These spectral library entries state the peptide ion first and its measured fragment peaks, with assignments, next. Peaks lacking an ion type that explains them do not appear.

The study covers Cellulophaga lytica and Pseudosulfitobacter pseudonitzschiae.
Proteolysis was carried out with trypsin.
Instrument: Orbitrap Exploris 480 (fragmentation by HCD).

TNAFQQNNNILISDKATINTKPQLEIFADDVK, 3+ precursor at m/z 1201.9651
120.081 9.4 Imm-F;
129.102 17.9 y1-H2O;
147.113 15.4 y1;
216.098 43.6 b2;
246.181 33.0 y2;
287.135 78.4 b3;
361.207 13.8 y3;
406.208 19.0 a4;
434.204 25.6 b4;
476.234 8.6 y4;
545.241 7.3 b5-NH3;
547.272 10.3 y5;
562.263 17.2 b5;
637.835 8.9 y11++;
694.340 19.3 y6;
701.883 9.0 y12++;
807.424 13.5 y7;
809.426 16.2 y14++;
916.501 10.0 y16++;
936.463 9.7 y8;
952.006 8.7 y17++;
1016.066 19.6 y18++;
1049.555 7.0 y9;
1073.585 10.7 y19++;
1106.584 21.9 y29+++;
1117.094 51.5 y20++;
1128.522 12.2 b10-NH3;
1130.267 13.2 y30+++;
1130.597 33.1 y30+++ iso1;
1145.537 15.4 b10;
1173.632 31.0 y21++;
1195.959 9.3 prec-H2O+++;
1196.286 47.5 prec-NH3+++;
1230.178 41.8 y22++;
1274.665 100.0 y11;
1286.724 13.2 y23++;
1335.216 6.9 y24-NH3++;
1354.680 7.3 b12-NH3;
1371.698 8.4 b12;
1400.762 17.3 y25++;
1449.281 9.8 y26-NH3++;
1457.785 39.7 y26++;
1513.300 28.0 y27-NH3++;
1521.812 26.9 y27++;
1577.330 17.6 y28-NH3++;
1585.841 15.6 y28++;
1617.858 9.0 y14
Confidence: very strong

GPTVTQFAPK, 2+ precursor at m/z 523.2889
101.071 3.4 Imm-Q;
101.108 5.1 Imm-K;
120.081 7.8 Imm-F;
127.087 54.8 a2;
129.102 59.2 y1-H2O;
130.086 13.7 y1-NH3;
147.113 25.4 y1;
155.082 39.6 b2;
171.113 3.7 int PT-CO;
173.129 7.6 int TV-CO;
181.098 4.0 int PT-H2O;
183.113 4.9 int TV-H2O;
199.109 4.1 int PT;
201.123 8.4 int TV;
212.104 3.9 int TQ-H2O;
226.155 12.6 y2-H2O;
228.135 5.1 a3;
230.114 7.6 int TQ;
238.119 20.7 b3-H2O;
244.166 56.6 y2;
256.130 32.4 b3;
315.203 17.6 y3;
337.188 13.3 b4-H2O;
377.183 11.3 int TQF;
386.723 3.3 y7-H2O++;
437.246 45.5 y8-H2O++;
448.218 9.3 int TQFA;
462.272 15.7 y4;
494.779 12.3 y9++;
514.288 9.9 prec-H2O++;
573.305 4.1 y5-NH3;
590.330 16.7 y5;
691.379 100.0 y6;
790.447 52.6 y7;
873.487 5.1 y8-H2O;
891.495 66.3 y8
Confidence: very strong

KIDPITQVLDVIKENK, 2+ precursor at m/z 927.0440
101.071 12.3 Imm-Q;
129.102 100.0 y1-H2O;
147.113 8.8 y1;
242.186 10.5 b2;
261.156 22.9 y2;
326.173 8.6 int IDP;
339.205 16.1 b3-H2O;
357.214 74.6 b3;
372.189 10.4 y3-H2O;
390.202 19.9 y3;
518.296 26.6 y4;
668.395 7.8 b6;
730.450 11.8 y6;
748.940 8.7 y13++;
797.458 23.8 y14-H2O++;
845.473 13.0 y7;
854.492 13.0 y15-NH3++;
895.525 9.8 b8;
958.564 9.6 y8;
959.559 10.0 y8 iso1;
1123.645 8.5 b10;
1222.706 9.4 b11;
1286.734 11.4 y11;
1496.868 16.0 y13
Confidence: very strong

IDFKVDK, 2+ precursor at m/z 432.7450
101.108 1.0 Imm-K;
120.081 16.7 Imm-F;
129.102 29.2 y1-H2O;
130.086 6.8 y1-NH3;
147.113 13.6 y1;
201.124 15.6 a2;
229.119 18.2 b2;
235.109 2.8 int DF-CO;
262.141 8.4 y2;
263.102 1.1 int DF;
276.170 9.0 int FK;
310.176 2.0 y5-NH3++;
318.690 18.1 y5++;
343.194 3.9 y3-H2O;
361.209 18.4 y3;
367.199 1.1 y6-H2O++;
375.240 5.8 int FKV;
376.203 14.7 y6++;
391.198 7.4 int DFK;
423.740 3.3 prec-H2O++;
471.290 2.5 y4-H2O;
489.304 15.1 y4;
490.265 24.7 int DFKV;
603.347 2.3 b5;
618.363 3.4 y5-H2O;
619.347 1.8 y5-NH3;
636.372 54.2 y5;
718.375 3.6 b6;
733.391 8.3 y6-H2O;
734.376 4.1 y6-NH3;
751.399 100.0 y6
Confidence: very strong

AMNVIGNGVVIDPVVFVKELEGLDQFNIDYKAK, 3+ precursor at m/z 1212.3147
129.102 7.8 y1-H2O;
136.076 8.7 Imm-Y;
175.090 9.3 a2;
186.124 20.5 int NV-CO;
203.085 13.3 b2;
214.119 14.2 int NV;
246.091 6.2 int MN;
285.155 4.0 int IGN;
317.128 90.0 b3;
327.206 5.3 int NVI;
345.158 6.7 int MNV;
346.248 7.7 y3;
370.209 4.6 int NGVV;
388.201 53.9 a4;
416.196 97.0 b4;
443.266 3.7 int PVVF;
501.284 11.3 a5;
509.309 29.9 y4;
512.246 5.4 b5-NH3;
529.281 19.9 b5;
569.277 5.6 b6-NH3;
586.307 6.1 b6;
624.338 14.6 y5;
683.318 9.5 b7-NH3;
700.347 5.0 b7;
737.419 4.7 y6;
740.341 12.9 b8-NH3;
757.368 9.7 b8;
839.408 10.5 b9-NH3;
851.464 9.0 y7;
856.439 8.0 b9;
938.477 4.8 b10-NH3;
955.499 3.5 b10;
998.529 5.2 y8;
1079.074 4.5 y18++;
1109.558 3.6 y9-NH3;
1126.597 16.3 y9;
1206.641 5.8 prec-NH3+++;
1218.149 3.6 y21-NH3++;
1218.655 6.2 y21-NH3++ iso1;
1226.661 35.3 y21++;
1227.162 100.0 y21++ iso1;
1241.617 9.4 y10;
1284.179 11.5 y22++;
1284.675 33.8 y22++ iso1;
1340.724 16.8 y23++;
1341.220 45.7 y23++ iso1;
1381.742 6.3 y24-NH3++;
1390.257 21.4 y24++;
1411.723 16.2 y12;
1439.798 4.1 y25++;
1468.307 8.2 y26++;
1525.320 5.9 y27++;
1540.781 4.5 y13;
1545.320 9.6 y28-NH3++;
1553.817 22.5 y28++;
1601.857 4.9 y29-NH3++;
1610.358 8.1 y29++;
1653.872 4.3 y14;
1782.893 4.3 y15
Confidence: very strong

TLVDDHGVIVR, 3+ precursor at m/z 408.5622
110.071 34.9 Imm-H;
175.119 14.9 y1;
187.144 100.0 a2;
215.139 16.1 b2;
340.713 27.9 y6++;
387.273 6.9 y3;
389.223 3.3 y7-H2O++;
398.228 23.3 y7++;
419.204 9.4 b8++;
446.736 5.5 y8-H2O++;
455.740 46.3 y8++;
467.186 3.9 int VDDH;
486.341 5.7 y4;
496.269 9.7 y9-H2O++;
505.275 87.5 y9++;
543.362 49.7 y5;
561.818 14.8 y10++;
680.423 13.2 y6;
795.450 9.9 y7;
910.471 12.9 y8
Confidence: very strong